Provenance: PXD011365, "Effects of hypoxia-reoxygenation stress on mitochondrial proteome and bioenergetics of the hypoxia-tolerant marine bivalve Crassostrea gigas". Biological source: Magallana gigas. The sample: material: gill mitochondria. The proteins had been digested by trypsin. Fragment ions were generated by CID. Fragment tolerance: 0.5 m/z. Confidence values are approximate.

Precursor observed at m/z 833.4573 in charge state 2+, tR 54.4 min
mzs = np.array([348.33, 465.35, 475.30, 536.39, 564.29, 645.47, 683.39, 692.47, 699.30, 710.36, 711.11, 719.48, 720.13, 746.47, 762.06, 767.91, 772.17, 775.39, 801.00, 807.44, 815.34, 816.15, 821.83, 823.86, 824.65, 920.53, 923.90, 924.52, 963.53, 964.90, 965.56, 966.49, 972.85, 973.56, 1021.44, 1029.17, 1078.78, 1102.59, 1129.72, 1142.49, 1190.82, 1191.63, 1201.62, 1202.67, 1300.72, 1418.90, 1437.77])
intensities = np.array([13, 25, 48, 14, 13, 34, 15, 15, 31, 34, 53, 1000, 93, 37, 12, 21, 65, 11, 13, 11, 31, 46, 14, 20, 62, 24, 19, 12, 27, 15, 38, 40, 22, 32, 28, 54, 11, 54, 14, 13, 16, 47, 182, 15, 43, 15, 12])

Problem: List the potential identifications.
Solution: MPHVVENLTGINITK (confident)

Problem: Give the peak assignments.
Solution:
- 465.35: b4
- 475.30: y4
- 564.29: b5
- 645.47: y6
- 719.48: y13++
- 746.47: y7
- 767.91: y14++
- 824.65: precursor-H2O++
- 920.53: b8
- 973.56: y9
- 1021.44: b9
- 1102.59: y10
- 1191.63: b11
- 1201.62: y11
- 1202.67: y11 isotope
- 1300.72: y12